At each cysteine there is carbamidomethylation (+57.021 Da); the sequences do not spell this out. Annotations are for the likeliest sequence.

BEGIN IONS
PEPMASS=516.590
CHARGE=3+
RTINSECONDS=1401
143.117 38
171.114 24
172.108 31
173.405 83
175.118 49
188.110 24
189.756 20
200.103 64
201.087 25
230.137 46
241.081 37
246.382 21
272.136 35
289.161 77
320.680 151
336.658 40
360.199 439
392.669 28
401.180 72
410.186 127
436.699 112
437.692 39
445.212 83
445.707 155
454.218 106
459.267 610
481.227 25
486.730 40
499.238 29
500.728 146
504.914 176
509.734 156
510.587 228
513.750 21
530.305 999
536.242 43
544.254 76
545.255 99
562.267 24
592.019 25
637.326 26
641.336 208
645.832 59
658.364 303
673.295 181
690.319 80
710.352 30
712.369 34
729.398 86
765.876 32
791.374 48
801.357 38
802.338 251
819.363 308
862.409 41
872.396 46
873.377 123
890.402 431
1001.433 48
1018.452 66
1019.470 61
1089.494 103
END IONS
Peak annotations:
175.12: y1 +R
289.16: y2 +N
360.20: y3 +A
459.27: y4 +V
230.14: y4 2+
530.31: y5 +A
658.36: y6 +Q
729.40: y7 +A
645.83: y11 2+
710.35: y12 2+ +E
690.32: b5
819.36: b6 +E
410.19: b6 2+
890.40: b7 +A
445.71: b7 2+
1018.45: b8 +Q
509.73: b8 2+
1089.49: b9 +A
545.26: b9 2+
272.14: y2-NH3
641.34: y6-NH3
712.37: y7-NH3
637.33: y11-NH3 2+
241.08: b2-NH3
544.25: b4-NH3
673.30: b5-NH3
336.66: b5-H2O 2+
801.36: b6-H2O
802.34: b6-NH3
401.18: b6-H2O 2+
872.40: b7-H2O
873.38: b7-NH3
436.70: b7-H2O 2+
1001.43: b8-NH3
500.73: b8-H2O 2+
536.24: b9-H2O 2+
862.41: a7
510.59: precursor-H2O 3+
143.12: internal-AV-CO
171.11: internal-AV
172.11: internal-AQ-CO
200.10: internal-AQ
201.09: internal-EA
Sequence: QERFEEAQAVANR [confident, 99%]
Modified residues: none
Formula: C64H102N22O23
Monoisotopic mass: 1546.7488 Da
Matched intensity: 86%
Bond coverage: 10 of 12
Protein match: SPBc2 prophage-derived glycosyltransferase SunS (sunS1, A0A0D8FWE2)
Stretches of unproven order: R3-E5

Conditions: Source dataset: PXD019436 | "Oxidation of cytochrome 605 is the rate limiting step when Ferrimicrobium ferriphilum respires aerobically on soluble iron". Source organism: Ferrimicrobium acidiphilum DSM 19497. Experimental condition: strain: DSM 19497; material: cells. Proteins were proteolysed with trypsin. Fragmentation was carried out by HCD, with Orbitrap Fusion as the instrument.